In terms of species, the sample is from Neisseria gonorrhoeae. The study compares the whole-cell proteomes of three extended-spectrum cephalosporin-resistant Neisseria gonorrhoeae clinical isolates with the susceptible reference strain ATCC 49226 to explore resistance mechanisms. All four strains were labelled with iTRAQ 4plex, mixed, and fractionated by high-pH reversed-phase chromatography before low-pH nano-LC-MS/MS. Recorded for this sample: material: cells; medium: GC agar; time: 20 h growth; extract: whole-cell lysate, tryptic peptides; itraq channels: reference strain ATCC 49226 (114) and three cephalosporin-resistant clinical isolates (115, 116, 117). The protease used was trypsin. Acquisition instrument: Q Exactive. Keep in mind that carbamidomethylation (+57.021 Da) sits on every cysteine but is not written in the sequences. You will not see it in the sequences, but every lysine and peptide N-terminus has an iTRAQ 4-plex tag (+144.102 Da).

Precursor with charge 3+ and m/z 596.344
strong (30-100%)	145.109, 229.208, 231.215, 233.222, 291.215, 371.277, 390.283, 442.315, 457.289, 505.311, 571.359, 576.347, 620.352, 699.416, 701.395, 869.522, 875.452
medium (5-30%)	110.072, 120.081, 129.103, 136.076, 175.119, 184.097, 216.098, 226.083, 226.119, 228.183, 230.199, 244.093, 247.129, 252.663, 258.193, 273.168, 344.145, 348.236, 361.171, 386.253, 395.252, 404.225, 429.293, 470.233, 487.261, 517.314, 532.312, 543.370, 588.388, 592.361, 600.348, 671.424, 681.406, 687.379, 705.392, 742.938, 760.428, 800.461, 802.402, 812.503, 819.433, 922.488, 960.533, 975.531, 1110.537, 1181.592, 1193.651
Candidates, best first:
- IIAEQLGVNEADVK (confidence 99%)
PTMs: only the fixed ones; Elemental formula: C73[13C]6H135N19[15N]2O25; Calculated mass: 1786.0080 Da; Bond coverage: 13 of 13; Protein match: Acyl carrier protein (acpP, Q5F604); Protein positions: 11-24; Protein's organism: Neisseria gonorrhoeae; Measured neutral mass: 1786.010 Da; Order not shown by the fragments: none
Peak annotations: cleaved tag (145.109); internal NE-CO (216.098); internal NE-H2O (226.083); a1 (230.199); internal NE (244.093); b1 (258.193); y1 (291.215); b2 (371.277); y2 (390.283); b3 (442.315); y3 (505.311); b4 (571.359); y4 (576.347); a5 (671.424); b5-H2O (681.406); y5-H2O (687.379); b5 (699.416); y5 (705.392); y6-NH3 (802.402); b6 (812.503); y6 (819.433); b7 (869.522); y8 (975.531)
Probable co-eluting peptide: HIHIDDIVTLPQSR, charge 3, m/z 596.67; its peaks: y1 (175.119); b2 (395.252); y4 (487.261); b3 (532.312); y5 (600.348); y6 (701.395); b5 (760.428); y7 (800.461); b6 (875.452)